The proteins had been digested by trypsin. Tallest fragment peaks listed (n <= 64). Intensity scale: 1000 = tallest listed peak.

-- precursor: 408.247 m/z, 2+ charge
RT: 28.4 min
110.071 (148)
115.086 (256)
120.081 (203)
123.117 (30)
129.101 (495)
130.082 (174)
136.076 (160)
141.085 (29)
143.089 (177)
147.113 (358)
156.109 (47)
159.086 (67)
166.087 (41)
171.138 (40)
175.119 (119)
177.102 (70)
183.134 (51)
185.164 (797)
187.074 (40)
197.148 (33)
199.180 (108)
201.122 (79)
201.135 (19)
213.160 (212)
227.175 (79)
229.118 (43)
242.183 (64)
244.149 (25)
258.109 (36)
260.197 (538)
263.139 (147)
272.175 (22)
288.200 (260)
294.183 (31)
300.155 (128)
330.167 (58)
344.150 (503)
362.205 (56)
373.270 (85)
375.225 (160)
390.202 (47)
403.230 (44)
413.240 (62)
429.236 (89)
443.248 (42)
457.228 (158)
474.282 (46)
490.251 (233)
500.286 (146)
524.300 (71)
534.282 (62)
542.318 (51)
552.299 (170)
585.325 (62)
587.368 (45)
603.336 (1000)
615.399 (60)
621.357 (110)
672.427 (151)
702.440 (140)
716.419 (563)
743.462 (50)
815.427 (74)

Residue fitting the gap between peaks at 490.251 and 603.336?
They sit 113.085 apart, and that matches leucine or isoleucine (L/I) (residue mass 113.084).

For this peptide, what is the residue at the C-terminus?
That is lysine (K).

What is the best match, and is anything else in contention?
VLLDDLK
Certainty: secure, 99%
Alternatives: -

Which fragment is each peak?
- y1-18, 129.10
- y1, 147.11
- a2, 185.16
- internal LL-28, 199.18
- internal LD-28, 201.12
- b2, 213.16
- internal LL, 227.18
- internal LD, 229.12
- y2, 260.20
- y3, 375.23
- internal LLDD, 457.23
- y4, 490.25
- y5-18, 585.33
- y5, 603.34
- y6, 716.42

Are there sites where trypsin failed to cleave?
None.

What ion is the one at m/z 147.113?
The m/z 147.113 peak is y1, meaning the last residue (K), charge 1+.

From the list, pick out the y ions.
y1, y2, y3, y4, y5 and y6.